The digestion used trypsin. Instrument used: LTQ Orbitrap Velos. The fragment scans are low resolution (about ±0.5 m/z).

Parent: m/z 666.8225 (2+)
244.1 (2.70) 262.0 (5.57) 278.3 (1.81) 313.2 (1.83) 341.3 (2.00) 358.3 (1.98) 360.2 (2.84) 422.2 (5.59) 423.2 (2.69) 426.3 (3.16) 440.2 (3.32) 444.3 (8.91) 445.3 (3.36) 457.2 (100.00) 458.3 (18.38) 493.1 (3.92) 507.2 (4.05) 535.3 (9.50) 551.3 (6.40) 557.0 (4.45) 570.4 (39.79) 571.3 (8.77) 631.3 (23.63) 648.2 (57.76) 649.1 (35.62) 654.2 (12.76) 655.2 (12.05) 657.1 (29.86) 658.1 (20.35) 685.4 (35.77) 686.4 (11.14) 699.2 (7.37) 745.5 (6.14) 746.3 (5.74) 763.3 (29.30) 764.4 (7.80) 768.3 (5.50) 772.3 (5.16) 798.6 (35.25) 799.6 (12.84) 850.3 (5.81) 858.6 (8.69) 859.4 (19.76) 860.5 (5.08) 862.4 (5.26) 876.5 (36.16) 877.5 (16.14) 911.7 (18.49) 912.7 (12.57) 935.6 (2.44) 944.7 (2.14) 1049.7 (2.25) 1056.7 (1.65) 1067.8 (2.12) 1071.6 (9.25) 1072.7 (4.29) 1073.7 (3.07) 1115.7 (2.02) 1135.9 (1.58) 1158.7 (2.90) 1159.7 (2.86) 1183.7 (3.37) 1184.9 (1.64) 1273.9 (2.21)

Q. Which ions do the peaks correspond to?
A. {"y3": 360.2, "y4": 457.2, "y5": 570.4, "y6": 685.4, "y7": 798.6, "y8": 911.7, "y9": 1071.6, "b2": 262.0, "b3": 422.2, "b4": 535.3, "b5": 648.2, "b6": 763.3, "b7": 876.5, "b10": 1158.7, "y4-NH3": 440.2, "b2-H2O": 244.1, "b5-NH3": 631.3, "b6-H2O": 745.5, "b7-H2O": 858.6, "b7-NH3": 859.4, "a4": 507.2, "y4 13C": 458.3, "y5 13C": 571.3, "y6 13C": 686.4, "b6 13C": 764.4, "y7 13C": 799.6, "b7-NH3 13C": 860.5, "b7 13C": 877.5, "y8 13C": 912.7, "y9 13C": 1072.7}

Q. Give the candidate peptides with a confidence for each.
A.
1. M[Oxidation]NC[Carbamidomethyl]ILDLPGQR (0.99)

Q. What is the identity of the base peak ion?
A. m/z 457.2 represents y4, namely the last 4 residues (PGQR), charge 1+.

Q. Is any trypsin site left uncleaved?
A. None were missed.

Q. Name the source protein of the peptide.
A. Uncharacterized protein (POPTR_009G098601v4, A0A2K1Z5J9, Populus trichocarpa), residues 446 to 456 (shared; other genes: 3).

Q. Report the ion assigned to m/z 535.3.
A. The ion b4 accounts for m/z 535.3: the first 4 residues (MNCI), charge 1+.